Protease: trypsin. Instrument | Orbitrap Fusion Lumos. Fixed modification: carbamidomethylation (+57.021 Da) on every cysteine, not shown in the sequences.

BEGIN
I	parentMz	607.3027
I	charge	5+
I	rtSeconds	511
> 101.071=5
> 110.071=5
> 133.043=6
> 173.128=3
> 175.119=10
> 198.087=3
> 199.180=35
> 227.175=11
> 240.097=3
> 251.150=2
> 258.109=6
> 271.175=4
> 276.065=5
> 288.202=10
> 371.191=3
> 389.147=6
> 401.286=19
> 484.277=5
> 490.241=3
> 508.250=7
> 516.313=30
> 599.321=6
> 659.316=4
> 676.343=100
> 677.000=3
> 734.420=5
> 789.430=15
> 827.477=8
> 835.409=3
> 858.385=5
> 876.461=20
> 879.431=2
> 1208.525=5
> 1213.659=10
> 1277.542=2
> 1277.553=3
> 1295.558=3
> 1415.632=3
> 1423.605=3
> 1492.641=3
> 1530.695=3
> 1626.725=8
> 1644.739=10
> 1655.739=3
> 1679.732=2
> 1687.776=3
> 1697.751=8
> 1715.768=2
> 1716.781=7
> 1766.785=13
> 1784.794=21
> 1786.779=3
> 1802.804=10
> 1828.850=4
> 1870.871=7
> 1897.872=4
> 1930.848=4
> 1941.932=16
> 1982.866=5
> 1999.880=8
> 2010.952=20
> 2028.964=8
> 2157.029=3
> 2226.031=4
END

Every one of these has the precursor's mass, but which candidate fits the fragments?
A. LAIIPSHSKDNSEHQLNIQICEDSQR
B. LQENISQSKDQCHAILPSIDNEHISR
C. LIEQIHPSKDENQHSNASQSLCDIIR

C

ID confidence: 0.99
Ion assignments:
* 676.343 = y5
* 199.180 = a2
* 516.313 = y4
* 876.461 = y7
* 2010.952 = b18-H2O
* 401.286 = y3
* 1941.932 = b17
* 789.430 = y6
* 227.175 = b2
* 175.119 = y1
* 288.202 = y2
* 2028.964 = b18
* 508.250 = internal EQIH
* 133.043 = imm C(cam)
* 389.147 = internal LCD
* 258.109 = internal EQ
* 110.071 = imm H
* 276.065 = internal CD
* 101.071 = imm Q
* 734.420 = b6
* 484.277 = b4
* 271.175 = y2-NH3
* 2226.031 = b20-H2O
* 659.316 = y5-NH3
* 2157.029 = b19
* 835.409 = b14^2
* 371.191 = internal IEQ
* 677.000 = b18^3
* 240.097 = internal EQ-H2O
* 251.150 = internal IH